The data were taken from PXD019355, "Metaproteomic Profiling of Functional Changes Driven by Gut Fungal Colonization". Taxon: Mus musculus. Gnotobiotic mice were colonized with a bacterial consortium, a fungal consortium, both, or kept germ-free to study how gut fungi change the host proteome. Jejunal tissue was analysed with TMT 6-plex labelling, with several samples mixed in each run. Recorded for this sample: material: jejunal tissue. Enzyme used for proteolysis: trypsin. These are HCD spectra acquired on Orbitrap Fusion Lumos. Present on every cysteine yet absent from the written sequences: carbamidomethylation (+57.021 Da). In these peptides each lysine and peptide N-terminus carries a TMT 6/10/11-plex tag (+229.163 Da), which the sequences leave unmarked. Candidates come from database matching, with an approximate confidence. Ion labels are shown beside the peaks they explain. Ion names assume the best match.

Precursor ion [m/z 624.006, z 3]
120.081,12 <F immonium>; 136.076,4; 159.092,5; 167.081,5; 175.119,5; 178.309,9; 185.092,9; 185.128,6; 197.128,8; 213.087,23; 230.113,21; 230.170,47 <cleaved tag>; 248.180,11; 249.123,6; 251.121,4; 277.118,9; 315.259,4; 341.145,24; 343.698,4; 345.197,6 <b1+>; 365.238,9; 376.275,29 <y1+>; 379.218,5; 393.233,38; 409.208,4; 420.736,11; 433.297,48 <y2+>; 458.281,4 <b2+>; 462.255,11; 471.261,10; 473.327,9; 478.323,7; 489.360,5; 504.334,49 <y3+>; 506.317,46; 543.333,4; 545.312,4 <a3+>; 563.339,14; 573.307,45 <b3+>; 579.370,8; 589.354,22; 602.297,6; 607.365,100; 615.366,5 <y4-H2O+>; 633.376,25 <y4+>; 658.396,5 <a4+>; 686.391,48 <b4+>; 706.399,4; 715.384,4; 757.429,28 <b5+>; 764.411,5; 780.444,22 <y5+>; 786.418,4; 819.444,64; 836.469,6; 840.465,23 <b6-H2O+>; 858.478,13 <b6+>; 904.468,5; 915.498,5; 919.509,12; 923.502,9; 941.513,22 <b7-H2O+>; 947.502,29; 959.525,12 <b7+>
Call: DIDLATTMFEAGK [almost certain, 99%]
Modifications: only the fixed ones; Molecular formula: C77[13C]8H138N16[15N]2O26S; Calculated monoisotopic mass: 1868.9959 Da; Share of listed intensity explained: 42%; Bond coverage: 12 of 12; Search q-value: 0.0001; Protein's organism: Mus musculus; Precursor neutral mass: 1868.996 Da; Order not fixed by the main ion series: none